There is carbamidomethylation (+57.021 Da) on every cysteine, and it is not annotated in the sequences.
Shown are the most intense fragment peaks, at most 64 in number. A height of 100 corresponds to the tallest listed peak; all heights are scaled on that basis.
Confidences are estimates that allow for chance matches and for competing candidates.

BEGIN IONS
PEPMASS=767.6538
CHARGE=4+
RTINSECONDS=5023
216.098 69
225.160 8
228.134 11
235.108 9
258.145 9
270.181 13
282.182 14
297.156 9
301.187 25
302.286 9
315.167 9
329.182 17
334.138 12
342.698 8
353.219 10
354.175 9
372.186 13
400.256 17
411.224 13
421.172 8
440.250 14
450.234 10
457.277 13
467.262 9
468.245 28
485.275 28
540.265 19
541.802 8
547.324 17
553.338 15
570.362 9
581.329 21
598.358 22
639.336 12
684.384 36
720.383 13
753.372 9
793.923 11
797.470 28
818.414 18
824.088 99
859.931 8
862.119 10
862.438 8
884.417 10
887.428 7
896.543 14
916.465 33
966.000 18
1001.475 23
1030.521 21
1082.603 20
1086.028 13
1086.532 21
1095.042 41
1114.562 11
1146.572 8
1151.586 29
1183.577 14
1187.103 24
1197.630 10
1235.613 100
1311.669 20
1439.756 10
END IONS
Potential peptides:
1. IGVTNIPAIEEVNMFKNDGEVIHFVGPK - 99%
Modifications: none | Elemental formula: C139H219N35O41S | Theoretical neutral mass: 3066.5848 Da | Intensity explained: 73% | Backbone bonds with an ion: 20 of 27 | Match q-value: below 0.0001 | Taxon: Ectocarpus siliculosus | Neutral mass: 3066.586 Da
Peak identities: y3 (301.19), y4 (400.26), y5 (547.32), y6 (684.38), y6²⁺ (342.70), y7 (797.47), y8 (896.54), y10 (1082.60), y10²⁺ (541.80), y11 (1197.63), y12 (1311.67), y13 (1439.76), y13²⁺ (720.38), y14²⁺ (793.92), y16²⁺ (916.47), y17²⁺ (966.00), y18²⁺ (1030.52), y19²⁺ (1095.04), y20²⁺ (1151.59), y21²⁺ (1187.10), y22³⁺ (824.09), b3 (270.18), b5 (485.28), b6 (598.36), b20²⁺ (1086.53), y19-H2O²⁺ (1086.03), b4-H2O (353.22), b5-H2O (467.26), b5-NH3 (468.25), b6-NH3 (581.33), a5 (457.28), a6 (570.36), internal TN (216.10), internal NI (228.13), internal GVT (258.15), internal IPA (282.18), internal VTN-H2O (297.16), internal VTN (315.17), internal TNI (329.18), internal GVTN (372.19), internal PAIE (411.22), internal PAIEE (540.27), internal PAIEEV (639.34)

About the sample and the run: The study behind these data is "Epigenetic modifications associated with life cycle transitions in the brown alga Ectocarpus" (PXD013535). The sample material stems from Ectocarpus siliculosus. Recorded for this sample: strain: Ec32; material: histones from isolated nuclei; extract: acid-extracted histones, SDS-PAGE gel band, protease digest. The proteins had been digested by trypsin. Fragmentation: HCD; instrument: Q Exactive HF-X.